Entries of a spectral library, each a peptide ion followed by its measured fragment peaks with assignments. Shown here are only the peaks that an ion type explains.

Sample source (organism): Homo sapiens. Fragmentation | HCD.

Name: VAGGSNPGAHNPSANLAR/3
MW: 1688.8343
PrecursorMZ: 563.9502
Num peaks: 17
143.118 218 a2
171.112 255 b2
175.118 21 y1
228.134 17 b3
473.282 11 y4
530.930 69 y17^3
544.313 11 y5
557.948 62 precursor-18^3
602.812 239 y12^2
659.833 50 y13^2
703.347 68 y14^2
728.408 89 y7
731.862 69 y15^2
751.357 35 y16-18^2
760.370 999 y16^2
786.885 15 y17-18^2
842.447 39 y8
Confidence: 0.99

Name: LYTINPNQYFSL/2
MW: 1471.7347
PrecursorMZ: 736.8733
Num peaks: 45
120.081 422 Imm-F
132.102 177 y1
136.076 409 Imm-Y
187.144 56 internal TI-28
201.123 87 y2-18
207.112 57 internal FS-28
212.103 44 internal NP
215.139 101 internal TI
219.133 999 y2
228.133 74 internal IN
235.107 215 internal FS
249.159 174 a2
277.154 180 b2
283.143 79 internal YF-28
311.139 100 internal YF
329.181 96 internal TIN
340.160 135 internal PNQ
360.191 205 b3-18
366.202 136 y3
378.201 251 b3
398.170 40 internal YFS
454.200 63 internal NPNQ
463.290 46 a4
473.279 122 b4-18
491.286 51 b4
503.224 120 internal PNQY
511.256 35 y4-18
529.262 70 y4
577.337 38 a5
587.318 114 b5-18
605.328 187 b5
650.290 96 internal PNQYF
657.318 39 y5
850.414 58 y7-18
851.385 74 y7-17
868.414 481 y7
926.464 138 b8-18
944.481 320 b8
964.453 53 y8-18
1089.535 133 b9-18
1090.521 130 b9-17
1107.544 262 b9
1237.589 98 b10-17
1254.620 105 b10
1323.635 56 b11-18
Confidence: 0.99

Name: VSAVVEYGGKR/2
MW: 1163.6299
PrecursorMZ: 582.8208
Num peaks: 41
136.076 14 Imm-Y
143.117 74 internal AV-28
158.092 19 y1-17
159.076 38 internal SA
159.112 92 a2
169.097 149 b2-18
171.112 45 internal AV
171.148 26 internal VV-28
175.118 242 y1
187.107 114 b2
199.143 31 internal VV
201.123 20 internal VE-28
229.116 24 internal VE
230.149 13 a3
240.133 466 b3-18
258.144 363 b3
270.181 15 internal AVV
328.185 18 internal VVE
329.217 241 a4
339.201 55 b4-18
346.180 23 y6-18^2
357.212 254 b4
360.232 35 y3
404.717 119 y7^2
417.255 143 y4
428.286 19 a5
454.251 126 y8^2
456.281 24 b5
489.770 182 y9^2
524.279 17 y10-18^2
533.286 239 y10^2
563.295 16 y5-17
573.815 29 precursor-18^2
580.318 350 y5
691.344 27 y6-18
709.359 656 y6
791.399 20 y7-17
808.427 999 y7
907.496 263 y8
978.532 252 y9
1065.563 136 y10
Confidence: 0.99

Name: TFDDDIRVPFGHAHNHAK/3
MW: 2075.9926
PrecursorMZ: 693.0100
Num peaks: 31
110.072 159 Imm-H
120.082 248 Imm-F
129.103 158 y1-18
130.087 56 y1-17
147.114 50 y1
181.110 27 internal HA-28
200.141 27 y2-18
209.104 61 internal HA
221.130 999 a2
249.125 190 b2
252.109 66 internal HN
263.104 27 internal FD
355.212 114 y3
364.150 29 b3
436.222 38 y8^2
452.224 38 y4-17
460.207 47 internal HAHN
469.256 102 y4
589.283 31 y5-17
606.321 136 y5
677.352 148 y6
733.898 121 y13-17^2
742.413 267 y13^2
799.924 41 y14^2
857.442 46 y15^2
861.916 37 b15^2
863.393 62 b7
871.434 53 y8
905.946 47 y16-18^2
914.945 224 y16^2
1263.614 109 b11
Confidence: 0.99